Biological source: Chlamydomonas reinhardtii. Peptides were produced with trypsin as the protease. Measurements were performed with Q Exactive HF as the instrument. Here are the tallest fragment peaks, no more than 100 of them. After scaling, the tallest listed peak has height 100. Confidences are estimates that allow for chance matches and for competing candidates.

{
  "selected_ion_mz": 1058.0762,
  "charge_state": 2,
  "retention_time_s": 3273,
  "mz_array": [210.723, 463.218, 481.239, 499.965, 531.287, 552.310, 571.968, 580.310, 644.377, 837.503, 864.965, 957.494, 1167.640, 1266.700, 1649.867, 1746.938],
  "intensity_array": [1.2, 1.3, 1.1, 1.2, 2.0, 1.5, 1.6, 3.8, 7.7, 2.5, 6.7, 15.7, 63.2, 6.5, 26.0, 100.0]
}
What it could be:
1) ISPAPPGAGTVPIPTDLPTSAR (0.90)
Mods: none
Formula: C94H155N25O30
Calculated mass: 2114.1372 Da
Precursor mass error: +0.3 ppm
Observed mass: 2114.138 Da
Order not shown by the fragments: I1-A4, P6-T10, P12-I13, P14-D16, P18-R22
Annotation:
481.239  int(PPGAGT)
531.287  y_5
644.377  y_6
864.965  y_18-H2O^2+
957.494  y_9
1167.640  y_11
1266.700  y_12
1649.867  y_17
1746.938  y_18